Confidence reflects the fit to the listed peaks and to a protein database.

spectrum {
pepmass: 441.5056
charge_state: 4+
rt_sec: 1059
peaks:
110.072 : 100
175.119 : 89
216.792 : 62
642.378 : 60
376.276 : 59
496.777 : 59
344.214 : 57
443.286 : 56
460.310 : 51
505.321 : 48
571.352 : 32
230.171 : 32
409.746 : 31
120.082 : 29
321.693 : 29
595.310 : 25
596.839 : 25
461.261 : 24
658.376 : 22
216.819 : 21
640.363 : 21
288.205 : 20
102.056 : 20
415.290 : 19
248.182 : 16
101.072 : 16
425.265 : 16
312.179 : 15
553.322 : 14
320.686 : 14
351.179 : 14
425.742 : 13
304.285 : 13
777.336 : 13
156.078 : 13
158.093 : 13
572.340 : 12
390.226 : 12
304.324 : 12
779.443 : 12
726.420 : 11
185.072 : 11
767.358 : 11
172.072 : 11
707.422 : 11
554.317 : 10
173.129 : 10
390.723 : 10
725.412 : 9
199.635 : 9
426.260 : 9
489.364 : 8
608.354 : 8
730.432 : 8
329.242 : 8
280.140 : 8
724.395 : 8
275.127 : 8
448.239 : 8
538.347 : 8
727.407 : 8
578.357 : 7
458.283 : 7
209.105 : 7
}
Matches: {"[+229.1629]-NVQSLAAAHHEK[+229.1629]": "confident"}
Monoisotopic mass: 1761.9892 Da | Precursor error: +2.3 ppm | Intensity explained: 54% | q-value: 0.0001 | Precursor neutral mass: 1761.993 Da | Order taken from the database: none
What each peak is:
imm Q	101.072
imm E	102.056
imm H	110.072
int AH	209.105
whole tag	230.171
int HH	275.127
int AAH	280.140
y3^2	321.693
b1	344.214
int AAAH	351.179
y1	376.276
y4^2	390.226
a2	415.290
b2-H2O	425.265
y5^2	425.742
b2-NH3	426.260
b2	443.286
y6^2	461.261
y7^2	496.777
y2	505.321
y8^2	553.322
b3-NH3	554.317
y9^2	596.839
b4-H2O	640.363
y3	642.378
b4	658.376
y4	779.443

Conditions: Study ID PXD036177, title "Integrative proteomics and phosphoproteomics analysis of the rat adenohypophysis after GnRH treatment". The sample derives from Rattus norvegicus. Sample details: material: adenohypophysis; multiplexed conditions: negative control and GnRH (gonadorelin) treated. Protease used: trypsin. Mass spectrometer Q Exactive HF, fragmentation HCD.